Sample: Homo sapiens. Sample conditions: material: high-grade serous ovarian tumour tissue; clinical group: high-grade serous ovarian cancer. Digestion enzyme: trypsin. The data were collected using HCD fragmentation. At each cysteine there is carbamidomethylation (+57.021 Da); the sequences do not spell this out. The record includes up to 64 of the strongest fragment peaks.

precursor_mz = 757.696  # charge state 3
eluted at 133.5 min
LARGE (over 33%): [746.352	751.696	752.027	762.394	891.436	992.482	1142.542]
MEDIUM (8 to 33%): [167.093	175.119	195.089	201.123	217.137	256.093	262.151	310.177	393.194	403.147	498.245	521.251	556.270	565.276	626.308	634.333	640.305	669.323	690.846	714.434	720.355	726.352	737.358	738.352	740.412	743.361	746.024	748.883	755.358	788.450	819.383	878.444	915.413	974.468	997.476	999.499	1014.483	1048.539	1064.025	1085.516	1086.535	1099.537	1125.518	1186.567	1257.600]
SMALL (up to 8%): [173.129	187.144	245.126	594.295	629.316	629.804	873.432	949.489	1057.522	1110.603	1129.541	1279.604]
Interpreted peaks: [(167.093, "internal GH-CO"), (175.119, "y1"), (195.089, "internal GH"), (245.126, "y2-NH3"), (256.093, "b2-H2O"), (262.151, "y2"), (393.194, "y3"), (403.147, "b3"), (521.251, "y4"), (556.270, "y9-H2O^2"), (565.276, "y9^2"), (629.316, "y11^2"), (634.333, "y5"), (640.305, "b11^2"), (743.361, "y13^2"), (746.352, "b13-H2O^2"), (751.696, "parent-H2O^3"), (752.027, "parent-NH3^3"), (755.358, "b13^2"), (762.394, "y6"), (819.383, "b14^2"), (873.432, "y7-H2O"), (878.444, "y15^2"), (891.436, "y7"), (915.413, "b7"), (974.468, "y8-H2O"), (992.482, "y8"), (997.476, "b8-NH3"), (999.499, "y17^2"), (1014.483, "b8"), (1057.522, "a9"), (1064.025, "y18^2"), (1085.516, "b9"), (1125.518, "b10-NH3"), (1129.541, "y9"), (1142.542, "b10"), (1186.567, "y10"), (1257.600, "y11"), (1279.604, "b11")]
Matches:
1. [Carbamyl]-TEELNREVAGHTEQLQMSR, 99%
Backbone bonds with an ion: 17 of 18
Observed mass: 2270.066 Da